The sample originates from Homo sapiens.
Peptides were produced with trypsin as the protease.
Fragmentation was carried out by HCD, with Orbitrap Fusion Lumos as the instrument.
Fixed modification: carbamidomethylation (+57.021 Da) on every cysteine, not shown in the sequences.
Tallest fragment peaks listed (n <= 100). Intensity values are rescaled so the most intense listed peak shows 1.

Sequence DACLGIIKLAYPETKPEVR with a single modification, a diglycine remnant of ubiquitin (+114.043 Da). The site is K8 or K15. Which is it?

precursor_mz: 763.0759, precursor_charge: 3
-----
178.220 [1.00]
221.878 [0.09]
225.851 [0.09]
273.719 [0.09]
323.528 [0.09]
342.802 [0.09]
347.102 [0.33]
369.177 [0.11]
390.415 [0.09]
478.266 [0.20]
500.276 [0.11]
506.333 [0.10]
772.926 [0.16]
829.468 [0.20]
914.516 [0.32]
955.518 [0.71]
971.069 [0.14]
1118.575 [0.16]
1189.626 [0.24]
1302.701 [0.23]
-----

K8 carries the modification: DACLGIIK(gg)LAYPETKPEVR. Agreement with y8 at 955.518, y10 at 1189.626 and y11 at 1302.701 is found for K8 but not for K15.

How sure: 99%
Annotated peaks: {"347.102": "b3", "478.266": "y8²⁺", "500.276": "y4", "772.926": "y12²⁺", "829.468": "y13²⁺", "914.516": "y15²⁺", "955.518": "y8", "971.069": "y16²⁺", "1118.575": "y9", "1189.626": "y10", "1302.701": "y11"}